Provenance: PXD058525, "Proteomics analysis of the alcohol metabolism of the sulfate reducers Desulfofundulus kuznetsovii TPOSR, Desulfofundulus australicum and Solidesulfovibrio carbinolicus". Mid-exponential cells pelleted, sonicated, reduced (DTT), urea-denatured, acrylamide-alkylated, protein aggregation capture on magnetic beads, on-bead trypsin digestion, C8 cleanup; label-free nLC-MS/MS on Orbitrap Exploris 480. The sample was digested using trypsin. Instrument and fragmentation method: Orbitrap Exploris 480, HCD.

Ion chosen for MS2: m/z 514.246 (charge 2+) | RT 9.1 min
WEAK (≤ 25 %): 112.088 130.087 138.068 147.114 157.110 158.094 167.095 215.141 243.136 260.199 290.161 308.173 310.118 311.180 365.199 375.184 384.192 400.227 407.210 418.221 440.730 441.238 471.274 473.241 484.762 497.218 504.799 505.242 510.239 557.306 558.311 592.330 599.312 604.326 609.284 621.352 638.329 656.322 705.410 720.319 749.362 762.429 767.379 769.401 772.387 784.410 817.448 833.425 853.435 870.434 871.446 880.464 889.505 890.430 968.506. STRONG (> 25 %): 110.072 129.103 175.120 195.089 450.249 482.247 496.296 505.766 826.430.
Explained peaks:
- 175.12: y1
- 720.32: y6
- 890.43: y8
- 195.09: b2
- 308.17: b3
- 365.20: b4
- 609.28: b6
- 157.11: y1-H2O
- 158.09: y1-NH3
- 656.32: y6-CH4SO
- 769.40: y7-CH4SO
- 826.43: y8-CH4SO
- 290.16: b3-H2O
- 167.10: a2
- 482.25: parent-CH4SO++
- 505.24: parent-H2O++
- 110.07: imm H
- 112.09: imm R-NH3
Suggested sequence: HGLGPM(+15.99)PM(+15.99)R - confident
Modified residues: oxidation on M6 and oxidation on M8
Chemical formula: C42H70N14O12S2
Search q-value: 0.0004
Measured neutral mass: 1026.477 Da
Residues whose order the peaks leave open: P5-M6, P7-M8